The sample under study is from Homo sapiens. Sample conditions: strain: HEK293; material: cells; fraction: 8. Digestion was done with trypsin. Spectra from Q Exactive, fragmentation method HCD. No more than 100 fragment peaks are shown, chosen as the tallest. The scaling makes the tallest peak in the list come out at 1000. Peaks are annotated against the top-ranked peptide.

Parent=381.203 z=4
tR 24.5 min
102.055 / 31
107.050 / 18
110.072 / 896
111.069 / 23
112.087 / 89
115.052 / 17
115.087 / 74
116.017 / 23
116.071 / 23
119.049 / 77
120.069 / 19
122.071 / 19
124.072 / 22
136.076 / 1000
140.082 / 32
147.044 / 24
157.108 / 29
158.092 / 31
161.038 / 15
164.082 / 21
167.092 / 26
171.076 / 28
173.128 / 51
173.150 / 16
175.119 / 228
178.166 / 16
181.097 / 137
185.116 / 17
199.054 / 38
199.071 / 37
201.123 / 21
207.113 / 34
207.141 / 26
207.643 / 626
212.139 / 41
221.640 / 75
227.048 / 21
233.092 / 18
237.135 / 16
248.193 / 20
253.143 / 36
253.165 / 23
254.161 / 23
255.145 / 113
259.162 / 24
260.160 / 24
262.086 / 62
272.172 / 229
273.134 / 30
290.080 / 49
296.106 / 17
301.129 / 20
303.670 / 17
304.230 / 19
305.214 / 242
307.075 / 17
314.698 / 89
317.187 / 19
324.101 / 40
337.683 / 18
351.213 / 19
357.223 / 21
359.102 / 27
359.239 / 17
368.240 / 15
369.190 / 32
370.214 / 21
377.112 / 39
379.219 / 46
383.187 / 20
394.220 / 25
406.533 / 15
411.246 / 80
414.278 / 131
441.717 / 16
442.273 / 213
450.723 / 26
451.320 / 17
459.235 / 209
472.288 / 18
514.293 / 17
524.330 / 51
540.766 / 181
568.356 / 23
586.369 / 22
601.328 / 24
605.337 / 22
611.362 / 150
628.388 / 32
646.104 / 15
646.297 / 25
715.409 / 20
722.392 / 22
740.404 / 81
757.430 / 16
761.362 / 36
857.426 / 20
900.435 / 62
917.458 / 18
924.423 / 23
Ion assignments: y1 175.119; y2 272.172; y5 628.388; y5 2+ 314.698; y6 757.430; y6 2+ 379.219; y7 917.458; y7 2+ 459.235; y8 2+ 540.766; b1 442.273; b1 2+ 221.640; b2 605.337; b3 2+ 383.187; y1-H2O 157.108; y1-NH3 158.092; y2-H2O 254.161; y2-NH3 255.145; y3-NH3 411.246; y4-NH3 524.330; y5-NH3 611.362; y6-NH3 740.404; y6-H2O 2+ 370.214; y7-NH3 900.435; y7-NH3 2+ 450.723; a1 414.278; SL-CO internal 173.128; SL internal 201.123; C[Carbamidomethyl]E-CO internal 262.086; C[Carbamidomethyl]E internal 290.080; YC[Carbamidomethyl]-CO internal 296.106; YC[Carbamidomethyl] internal 324.101; SLR internal 357.223; C[Carbamidomethyl]ES-H2O internal 359.102; C[Carbamidomethyl]ES internal 377.112; immonium E 102.055; immonium H 110.072; immonium R-NH3 112.087; immonium Y 136.076; tag ion 305.214
Candidate peptides:
#1 [TMTpro]-HYC[Carbamidomethyl]ESLRPR - very strong, 99%
Calculated monoisotopic mass: 1520.7843 Da; Intensity explained: 68%; Bond coverage: 6 of 8; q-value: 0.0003; Taxon: Homo sapiens; Measured neutral mass: 1520.783 Da; Stretches of unproven order: S5-R7